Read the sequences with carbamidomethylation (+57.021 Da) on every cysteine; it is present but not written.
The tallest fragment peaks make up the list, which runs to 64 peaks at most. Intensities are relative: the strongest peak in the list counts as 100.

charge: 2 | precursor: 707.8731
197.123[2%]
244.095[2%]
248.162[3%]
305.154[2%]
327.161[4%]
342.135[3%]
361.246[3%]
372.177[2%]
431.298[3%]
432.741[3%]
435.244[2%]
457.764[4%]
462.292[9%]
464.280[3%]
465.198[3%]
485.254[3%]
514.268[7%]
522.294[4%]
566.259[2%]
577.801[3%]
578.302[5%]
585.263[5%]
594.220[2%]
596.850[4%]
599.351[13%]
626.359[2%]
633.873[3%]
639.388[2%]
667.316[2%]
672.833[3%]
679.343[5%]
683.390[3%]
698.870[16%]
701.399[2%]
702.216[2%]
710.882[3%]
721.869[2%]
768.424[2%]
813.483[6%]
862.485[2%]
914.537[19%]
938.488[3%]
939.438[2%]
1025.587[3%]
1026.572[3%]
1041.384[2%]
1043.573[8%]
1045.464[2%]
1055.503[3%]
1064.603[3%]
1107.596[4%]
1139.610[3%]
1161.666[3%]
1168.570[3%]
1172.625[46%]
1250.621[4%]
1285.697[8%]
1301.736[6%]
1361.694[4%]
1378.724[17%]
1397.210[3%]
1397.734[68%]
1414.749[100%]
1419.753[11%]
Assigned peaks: y2 (248.16); y3 (361.25); y4 (462.29); y5 (599.35); y7 (813.48); y8 (914.54); y8(2+) (457.76); y9 (1043.57); y9(2+) (522.29); y10 (1172.63); y11 (1285.70); b3 (372.18); y10-H2O(2+) (577.80); y10-NH3(2+) (578.30); b11-H2O (1250.62); precursor-H2O(2+) (698.87); precursor (1414.75)
Top hit: ELEETLTHTITK (confident)
Molecular formula: C61H103N15O23
Calculated mass: 1413.7351 Da
Error: -2.5 ppm
Backbone bonds with an ion: 9 of 11
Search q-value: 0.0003
Protein: Kininogen-1 (KNG1, P01042)
Observed mass: 1413.732 Da
Specificity: one end was not made by the enzyme

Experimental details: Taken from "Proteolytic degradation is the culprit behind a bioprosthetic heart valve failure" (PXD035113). The specimen is from Homo sapiens. Digestion of the proteins employed trypsin. Spectra were acquired on maXis.